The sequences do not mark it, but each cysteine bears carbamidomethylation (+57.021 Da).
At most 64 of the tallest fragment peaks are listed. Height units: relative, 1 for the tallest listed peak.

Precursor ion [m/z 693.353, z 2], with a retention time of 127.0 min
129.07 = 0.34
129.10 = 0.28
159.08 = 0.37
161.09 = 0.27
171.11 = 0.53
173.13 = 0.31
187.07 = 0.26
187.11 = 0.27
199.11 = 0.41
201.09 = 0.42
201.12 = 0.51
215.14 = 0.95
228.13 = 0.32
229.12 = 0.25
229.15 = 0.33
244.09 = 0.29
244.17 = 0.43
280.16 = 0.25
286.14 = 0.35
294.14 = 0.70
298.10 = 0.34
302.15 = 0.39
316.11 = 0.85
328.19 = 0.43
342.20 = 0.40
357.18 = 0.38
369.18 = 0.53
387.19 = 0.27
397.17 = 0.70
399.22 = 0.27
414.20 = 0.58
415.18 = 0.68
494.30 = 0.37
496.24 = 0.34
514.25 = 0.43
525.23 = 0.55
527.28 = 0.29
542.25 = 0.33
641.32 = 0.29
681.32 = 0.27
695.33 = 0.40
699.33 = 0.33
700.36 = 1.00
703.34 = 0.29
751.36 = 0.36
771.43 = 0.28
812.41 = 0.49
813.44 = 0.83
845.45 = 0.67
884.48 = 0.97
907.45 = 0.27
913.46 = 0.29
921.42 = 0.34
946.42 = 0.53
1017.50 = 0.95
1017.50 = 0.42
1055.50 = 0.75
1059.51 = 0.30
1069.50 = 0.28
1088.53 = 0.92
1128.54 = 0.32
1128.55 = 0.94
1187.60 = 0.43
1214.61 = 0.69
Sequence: SAVDEAIEQQAPK (prob. 0.99)
Calculated monoisotopic mass: 1384.6834 Da
Intensity explained: 17%
Bonds covered: 6 of 12
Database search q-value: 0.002
Cleavage: one end was not made by the enzyme
Ion assignments: 129.10 is y1-H2O; 159.08 is b2; 244.17 is y2; 641.32 is y12-NH3++; 700.36 is y6; 813.44 is y7; 884.48 is y8; 1128.55 is y10

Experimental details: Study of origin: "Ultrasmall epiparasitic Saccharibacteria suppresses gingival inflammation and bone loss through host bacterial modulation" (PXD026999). The material is from Schaalia odontolytica. Sample conditions: material: cell wall; medium: brain heart infusion (BHI) broth; time: 24 h growth; extract: mutanolysin-released cell wall proteins. Enzymatic digestion was performed using trypsin. Instrument of acquisition: Orbitrap Fusion.